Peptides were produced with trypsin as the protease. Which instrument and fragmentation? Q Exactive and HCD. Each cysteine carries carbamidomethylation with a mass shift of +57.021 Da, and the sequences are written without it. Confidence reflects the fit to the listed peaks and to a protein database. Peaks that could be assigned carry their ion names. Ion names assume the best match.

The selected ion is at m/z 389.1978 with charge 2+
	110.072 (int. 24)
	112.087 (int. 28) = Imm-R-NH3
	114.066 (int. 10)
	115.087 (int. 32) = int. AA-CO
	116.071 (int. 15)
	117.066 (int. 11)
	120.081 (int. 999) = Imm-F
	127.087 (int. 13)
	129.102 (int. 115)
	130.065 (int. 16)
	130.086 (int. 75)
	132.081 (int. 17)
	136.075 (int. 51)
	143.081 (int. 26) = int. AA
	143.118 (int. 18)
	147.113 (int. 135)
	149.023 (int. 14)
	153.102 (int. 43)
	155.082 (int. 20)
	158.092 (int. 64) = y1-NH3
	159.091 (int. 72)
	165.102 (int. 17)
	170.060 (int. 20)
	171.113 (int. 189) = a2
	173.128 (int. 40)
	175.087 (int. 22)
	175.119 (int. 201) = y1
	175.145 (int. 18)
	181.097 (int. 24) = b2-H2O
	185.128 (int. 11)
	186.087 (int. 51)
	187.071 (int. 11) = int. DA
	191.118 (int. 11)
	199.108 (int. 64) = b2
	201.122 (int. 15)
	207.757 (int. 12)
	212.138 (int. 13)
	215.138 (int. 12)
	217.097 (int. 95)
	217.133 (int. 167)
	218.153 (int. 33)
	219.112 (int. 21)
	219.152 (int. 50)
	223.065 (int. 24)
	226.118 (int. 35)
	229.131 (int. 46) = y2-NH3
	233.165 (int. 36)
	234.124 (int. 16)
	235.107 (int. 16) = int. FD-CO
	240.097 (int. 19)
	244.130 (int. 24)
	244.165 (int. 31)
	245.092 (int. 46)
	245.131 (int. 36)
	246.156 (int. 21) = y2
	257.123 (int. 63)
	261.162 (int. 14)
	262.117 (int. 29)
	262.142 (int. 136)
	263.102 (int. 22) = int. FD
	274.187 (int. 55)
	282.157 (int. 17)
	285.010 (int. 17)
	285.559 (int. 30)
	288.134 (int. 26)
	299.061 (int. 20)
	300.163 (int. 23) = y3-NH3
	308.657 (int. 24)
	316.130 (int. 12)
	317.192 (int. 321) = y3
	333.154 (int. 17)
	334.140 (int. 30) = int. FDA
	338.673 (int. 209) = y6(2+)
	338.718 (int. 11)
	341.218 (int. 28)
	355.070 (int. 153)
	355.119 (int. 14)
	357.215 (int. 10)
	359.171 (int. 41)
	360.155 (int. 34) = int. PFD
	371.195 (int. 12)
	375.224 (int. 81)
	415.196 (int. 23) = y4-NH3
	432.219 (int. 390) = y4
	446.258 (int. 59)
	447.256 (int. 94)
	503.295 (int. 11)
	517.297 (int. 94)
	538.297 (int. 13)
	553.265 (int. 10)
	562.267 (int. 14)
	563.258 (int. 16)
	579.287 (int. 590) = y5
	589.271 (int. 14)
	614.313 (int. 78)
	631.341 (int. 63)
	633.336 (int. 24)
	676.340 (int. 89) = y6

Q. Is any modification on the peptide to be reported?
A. No, nothing to report.

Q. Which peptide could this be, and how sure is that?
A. TPFDAAR
Confidence: secure